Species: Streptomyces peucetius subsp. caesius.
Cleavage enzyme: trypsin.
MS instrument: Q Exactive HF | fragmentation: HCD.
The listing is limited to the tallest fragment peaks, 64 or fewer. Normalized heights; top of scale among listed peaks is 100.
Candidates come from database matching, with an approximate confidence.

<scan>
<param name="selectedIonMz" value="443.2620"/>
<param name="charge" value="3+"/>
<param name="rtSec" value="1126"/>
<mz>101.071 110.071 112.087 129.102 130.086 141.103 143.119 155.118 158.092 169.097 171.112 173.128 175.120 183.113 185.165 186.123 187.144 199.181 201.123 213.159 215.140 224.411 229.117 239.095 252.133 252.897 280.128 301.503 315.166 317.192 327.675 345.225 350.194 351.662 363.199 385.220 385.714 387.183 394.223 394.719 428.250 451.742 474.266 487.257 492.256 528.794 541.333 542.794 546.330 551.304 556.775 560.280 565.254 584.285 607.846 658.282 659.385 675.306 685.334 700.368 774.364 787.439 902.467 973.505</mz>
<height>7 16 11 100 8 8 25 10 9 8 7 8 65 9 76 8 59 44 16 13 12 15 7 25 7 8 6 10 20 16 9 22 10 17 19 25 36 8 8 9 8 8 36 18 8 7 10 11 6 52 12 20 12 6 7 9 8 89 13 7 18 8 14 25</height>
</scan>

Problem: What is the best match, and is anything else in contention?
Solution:
1) LLKADQK(+57.02)EAVR - 90%

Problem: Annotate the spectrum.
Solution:
- 175.120: y1
- 551.304: y9^2+
- 199.181: a2
- 385.714: y6-NH3^2+
- 474.266: y4
- 385.220: y6-H2O^2+
- 973.505: y8
- 345.225: y3
- 315.166: int(KAD)
- 487.257: y8^2+
- 902.467: y7
- 112.087: Imm-R-NH3
- 542.794: y9-NH3^2+
- 541.333: b5
- 158.092: y1-NH3
- 394.223: y6^2+
- 428.250: int(LKAD)
- 659.385: y5
- 787.439: y6
- 451.742: y7^2+
- 101.071: Imm-Q
- 607.846: y10^2+

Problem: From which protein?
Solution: Lysyl oxidase family protein (OGH68_17655, A0ABY6IB94), residues 445 to 455.

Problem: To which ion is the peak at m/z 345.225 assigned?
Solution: m/z 345.225: y3, the last 3 residues (AVR), charge 1+.